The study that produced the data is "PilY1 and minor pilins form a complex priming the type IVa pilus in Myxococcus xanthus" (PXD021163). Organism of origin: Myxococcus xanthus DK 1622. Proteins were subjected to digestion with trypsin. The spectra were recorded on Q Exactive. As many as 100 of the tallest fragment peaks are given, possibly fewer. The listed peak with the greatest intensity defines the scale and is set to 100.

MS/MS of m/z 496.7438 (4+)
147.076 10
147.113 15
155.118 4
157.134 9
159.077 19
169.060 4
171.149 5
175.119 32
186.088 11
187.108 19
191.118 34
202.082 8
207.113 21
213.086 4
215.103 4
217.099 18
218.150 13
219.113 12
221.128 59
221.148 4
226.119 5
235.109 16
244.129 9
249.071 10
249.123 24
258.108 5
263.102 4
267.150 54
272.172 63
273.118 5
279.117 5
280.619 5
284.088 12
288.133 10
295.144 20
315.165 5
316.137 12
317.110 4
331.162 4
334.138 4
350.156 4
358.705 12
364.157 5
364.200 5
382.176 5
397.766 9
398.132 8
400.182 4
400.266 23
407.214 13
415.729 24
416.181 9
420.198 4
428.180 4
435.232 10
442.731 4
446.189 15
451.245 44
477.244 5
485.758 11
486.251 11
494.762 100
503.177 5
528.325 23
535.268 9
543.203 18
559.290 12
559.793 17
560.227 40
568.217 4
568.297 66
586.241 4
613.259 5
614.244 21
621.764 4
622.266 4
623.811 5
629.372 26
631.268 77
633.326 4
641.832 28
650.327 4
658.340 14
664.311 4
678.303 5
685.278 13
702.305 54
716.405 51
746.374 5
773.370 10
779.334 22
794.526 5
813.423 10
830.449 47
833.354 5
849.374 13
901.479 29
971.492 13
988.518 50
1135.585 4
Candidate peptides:
- KDSDNAAFFSANSTQKPR: 0.99
Modifications: none; Formula: C84H130N26O30; Backbone bonds with an ion: 16 of 17; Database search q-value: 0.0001; Organism: Myxococcus xanthus; Neutral mass: 1982.946 Da; Residues the ladder does not order: K1-D2
Fragment ions: 494.76 = y9++; 631.27 = b6; 568.30 = y10++; 272.17 = y2; 267.15 = int FF-CO; 702.31 = b7; 716.41 = y6; 988.52 = y9; 830.45 = y7; 451.25 = y8++; 560.23 = b5; 191.12 = int AF-CO; 175.12 = y1; 901.48 = y8; 641.83 = y11++; 629.37 = y5; 415.73 = y7++; 400.27 = y3; 528.33 = y4; 207.11 = int FS-CO; 614.24 = b6-NH3; 295.14 = int FF; 159.08 = int SA; 543.20 = b5-NH3; 217.10 = int FS-H2O; 235.11 = int FS; 446.19 = b4; 849.37 = b8; 407.21 = y7-NH3++; 971.49 = y9-NH3; 685.28 = b7-NH3; 219.11 = int AF; 559.29 = y10-H2O++; 316.14 = b6++; 358.71 = y6++; 486.25 = y9-NH3++; 485.76 = y9-H2O++; 186.09 = int NA; 813.42 = y7-NH3; 416.18 = b8-H2O++; 244.13 = b2; 202.08 = int NS; 280.62 = b5++; 678.30 = b13++; 273.12 = int SAN; 613.26 = b6-H2O; 226.12 = b2-H2O; 382.18 = int FFS; 428.18 = b4-H2O; 442.73 = y8-NH3++; 331.16 = b3; 1135.59 = y10; 317.11 = int SDN